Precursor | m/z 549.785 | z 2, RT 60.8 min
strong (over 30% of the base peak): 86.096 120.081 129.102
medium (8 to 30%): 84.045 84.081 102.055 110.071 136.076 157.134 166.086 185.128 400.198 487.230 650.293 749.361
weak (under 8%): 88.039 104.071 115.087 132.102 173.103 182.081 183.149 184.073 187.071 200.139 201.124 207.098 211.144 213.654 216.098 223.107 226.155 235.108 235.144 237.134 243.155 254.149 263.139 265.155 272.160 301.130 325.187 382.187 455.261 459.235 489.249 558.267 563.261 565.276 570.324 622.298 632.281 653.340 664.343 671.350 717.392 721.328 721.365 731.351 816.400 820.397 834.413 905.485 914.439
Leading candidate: LASYVHYVF (0.99)
Modified residues: none
Chemical formula: C55H75N11O13
Theoretical neutral mass: 1097.5546 Da
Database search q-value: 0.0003
Protein: Dedicator of cytokinesis protein 8 (DOCK8, Q8NF50)
Protein positions: 848-856
Protein's organism: Homo sapiens
Precursor neutral mass: 1097.555 Da
Residues whose order the peaks leave open: L1-A2
Explained peaks: 86.096 is imm L/I, 110.071 is imm H, 120.081 is imm F, 136.076 is imm Y, 157.134 is a2, 166.086 is y1, 185.128 is b2, 235.144 is YV-CO internal, 237.134 is VH internal, 254.149 is b3-H2O, 263.139 is YV internal, 265.155 is y2, 272.160 is b3, 301.130 is HY internal, 400.198 is YVH internal, 487.230 is SYVH internal, 563.261 is YVHY internal, 565.276 is y4, 653.340 is b6-H2O, 664.343 is y5, 671.350 is b6, 816.400 is b7-H2O, 834.413 is b7, 914.439 is y7

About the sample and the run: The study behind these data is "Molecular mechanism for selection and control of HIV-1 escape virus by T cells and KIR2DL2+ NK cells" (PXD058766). Organisms in this study: Homo sapiens and Human immunodeficiency virus 1. Recorded for this sample: strain: CD4.221-C*12:02; material: B lymphoblastoid cells; treatment: HIV-1 NL4-3 PolV472A infection; genotype: virus Pol V472A mutant; time: 3 days post infection; extract: HLA class I peptides (W6/32 immunoprecipitation); fraction: even fraction pool. No protease step here; the peptides were measured undigested. Tandem mass spectra were obtained on Q Exactive HF.